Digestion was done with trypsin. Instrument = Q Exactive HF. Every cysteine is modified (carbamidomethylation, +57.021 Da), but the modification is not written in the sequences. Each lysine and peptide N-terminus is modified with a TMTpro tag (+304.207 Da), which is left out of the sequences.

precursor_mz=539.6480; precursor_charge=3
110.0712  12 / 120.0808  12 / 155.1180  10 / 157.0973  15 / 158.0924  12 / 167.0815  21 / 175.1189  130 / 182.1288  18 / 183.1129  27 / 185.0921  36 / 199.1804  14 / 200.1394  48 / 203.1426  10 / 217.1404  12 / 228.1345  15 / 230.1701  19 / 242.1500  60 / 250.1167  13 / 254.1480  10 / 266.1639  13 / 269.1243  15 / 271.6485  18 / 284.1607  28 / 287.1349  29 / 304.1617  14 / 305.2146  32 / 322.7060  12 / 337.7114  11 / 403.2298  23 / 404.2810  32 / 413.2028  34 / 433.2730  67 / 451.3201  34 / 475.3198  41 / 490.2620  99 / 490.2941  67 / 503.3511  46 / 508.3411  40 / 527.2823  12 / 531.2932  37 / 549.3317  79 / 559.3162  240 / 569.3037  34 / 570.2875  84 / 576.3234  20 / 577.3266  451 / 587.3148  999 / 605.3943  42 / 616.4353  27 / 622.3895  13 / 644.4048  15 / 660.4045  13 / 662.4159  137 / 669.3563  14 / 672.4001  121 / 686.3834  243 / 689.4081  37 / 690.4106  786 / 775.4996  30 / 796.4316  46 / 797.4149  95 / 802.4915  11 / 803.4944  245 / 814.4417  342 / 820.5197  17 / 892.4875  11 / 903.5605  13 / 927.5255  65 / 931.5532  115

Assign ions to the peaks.
y1: 175.1189
y2: 304.1617
y3: 403.2298
y4: 490.2620
y5: 587.3148
y6: 686.3834
y7: 814.4417
y8: 927.5255
b1: 433.2730
b2: 490.2941
b3: 577.3266
b4: 690.4106
b5: 803.4944
b6: 931.5532
y1-NH3: 158.0924
y2-NH3: 287.1349
y5-H2O: 569.3037
y5-NH3: 570.2875
y6-NH3: 669.3563
y7-H2O: 796.4316
y7-NH3: 797.4149
b3-H2O: 559.3162
b4-H2O: 672.4001
a3: 549.3317
a4: 662.4159
a5: 775.4996
a6: 903.5605
PS-CO internal: 157.0973
PS-H2O internal: 167.0815
PS internal: 185.0921
QV-CO internal: 200.1394
QV internal: 228.1345
IQ internal: 242.1500
VPS internal: 284.1607
PSVE internal: 413.2028
tag ion: 305.2146

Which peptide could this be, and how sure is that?
QGSLIQVPSVER (99%)

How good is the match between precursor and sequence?
A theoretical m/z of 539.6479 puts the error at +0.2 ppm.

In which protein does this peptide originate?
Ras-specific guanine nucleotide-releasing factor 2 (Rasgrf2, Q99JE4), residues 463 to 474; number of other genes with the same peptide: 1.

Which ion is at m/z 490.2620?
The peak at m/z 490.2620 is the ion y4, which here means the last 4 residues (SVER), charge 1+.